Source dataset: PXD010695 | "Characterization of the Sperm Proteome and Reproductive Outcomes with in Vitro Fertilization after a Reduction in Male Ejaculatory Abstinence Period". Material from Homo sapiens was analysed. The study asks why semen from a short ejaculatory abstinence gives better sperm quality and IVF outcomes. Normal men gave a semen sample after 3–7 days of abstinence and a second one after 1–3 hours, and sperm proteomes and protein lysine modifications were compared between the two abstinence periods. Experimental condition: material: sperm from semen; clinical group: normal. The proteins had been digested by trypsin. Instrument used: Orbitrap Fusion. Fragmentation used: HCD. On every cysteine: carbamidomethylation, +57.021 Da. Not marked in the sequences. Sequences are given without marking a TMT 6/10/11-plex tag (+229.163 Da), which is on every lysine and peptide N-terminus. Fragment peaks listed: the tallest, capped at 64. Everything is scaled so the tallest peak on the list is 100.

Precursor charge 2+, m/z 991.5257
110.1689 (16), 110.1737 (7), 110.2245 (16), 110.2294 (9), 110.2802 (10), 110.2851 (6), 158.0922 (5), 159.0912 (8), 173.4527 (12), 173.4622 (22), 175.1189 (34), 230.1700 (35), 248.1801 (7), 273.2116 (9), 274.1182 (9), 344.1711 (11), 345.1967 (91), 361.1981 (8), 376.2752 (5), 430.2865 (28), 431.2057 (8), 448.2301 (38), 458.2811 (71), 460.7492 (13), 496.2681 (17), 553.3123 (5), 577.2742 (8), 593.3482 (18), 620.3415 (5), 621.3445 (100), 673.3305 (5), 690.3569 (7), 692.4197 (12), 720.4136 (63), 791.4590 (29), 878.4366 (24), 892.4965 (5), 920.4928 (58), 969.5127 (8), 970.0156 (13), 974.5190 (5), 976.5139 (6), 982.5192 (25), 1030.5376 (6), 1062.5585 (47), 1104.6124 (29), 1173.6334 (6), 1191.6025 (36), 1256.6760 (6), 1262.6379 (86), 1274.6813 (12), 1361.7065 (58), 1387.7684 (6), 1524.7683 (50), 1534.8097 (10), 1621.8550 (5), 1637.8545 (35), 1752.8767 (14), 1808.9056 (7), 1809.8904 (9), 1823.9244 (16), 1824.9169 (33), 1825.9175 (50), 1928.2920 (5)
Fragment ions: y1 (175.12) | y2 (361.20) | y3 (448.23) | y4 (577.27) | y5 (690.36) | y7 (878.44) | y8++ (496.27) | y9 (1062.56) | y10 (1191.60) | y11 (1262.64) | y12 (1361.71) | y13 (1524.77) | y14 (1637.85) | b1 (345.20) | b2 (458.28) | b3 (621.34) | b4 (720.41) | b6 (920.49) | b8 (1104.61) | b12 (1534.81) | b13 (1621.86) | y1-NH3 (158.09) | y2-NH3 (344.17) | y3-NH3 (431.21) | y5-NH3 (673.33) | b9-H2O (1173.63) | b10-H2O (1274.68) | b11-H2O (1387.77) | a2 (430.29) | a3 (593.35) | a4 (692.42) | a6 (892.50) | precursor-H2O++ (982.52) | SW internal (274.12) | immonium W (159.09) | cleaved tag (230.17)
Best candidate: DLYVAEALSTLESWR (99%)
Mass error: +0.5 ppm
Bonds covered: 13 of 14
From protein: Outer dense fiber protein 2 (ODF2, Q5BJF6)
Protein positions: 431-445